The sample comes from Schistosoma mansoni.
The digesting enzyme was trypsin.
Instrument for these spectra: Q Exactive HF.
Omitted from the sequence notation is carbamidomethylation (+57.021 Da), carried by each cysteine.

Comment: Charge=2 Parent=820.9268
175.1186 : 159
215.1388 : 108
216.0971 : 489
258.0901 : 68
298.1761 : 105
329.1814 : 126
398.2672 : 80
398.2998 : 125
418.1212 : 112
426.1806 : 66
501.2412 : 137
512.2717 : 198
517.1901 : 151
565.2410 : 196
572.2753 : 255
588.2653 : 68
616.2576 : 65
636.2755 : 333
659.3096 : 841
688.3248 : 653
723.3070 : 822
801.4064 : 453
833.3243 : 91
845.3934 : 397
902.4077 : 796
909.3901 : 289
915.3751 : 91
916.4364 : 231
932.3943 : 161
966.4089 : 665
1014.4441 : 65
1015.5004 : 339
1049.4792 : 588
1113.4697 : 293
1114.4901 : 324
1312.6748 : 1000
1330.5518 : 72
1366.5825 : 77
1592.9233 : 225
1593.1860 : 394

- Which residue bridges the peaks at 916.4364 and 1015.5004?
  For a gap of 99.0640, the match is valine (V), with residue mass 99.0684.

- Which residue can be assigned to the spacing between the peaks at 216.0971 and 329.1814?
  Difference 113.0843, in line with leucine or isoleucine (L/I) (residue mass 113.0841).

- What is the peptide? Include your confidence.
    SQLPSLVDIPGEETR | firm

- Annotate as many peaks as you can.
  175.1186: y1 | 216.0971: b2 | 298.1761: int(LPS) | 329.1814: b3 | 512.2717: int(PSLVD) | 688.3248: y6 | 801.4064: y7 | 916.4364: y8 | 1015.5004: y9 | 1312.6748: y12
Probably co-isolated: LTNSPCCVVTSEFGWSANM(+15.99)ER (3+, m/z 821.02): 215.1388: b2 | 565.2410: y4 | 636.2755: y5 | 723.3070: y6 | 833.3243: b7 | 909.3901: y7 | 932.3943: b8 | 966.4089: y8 | 1113.4697: y9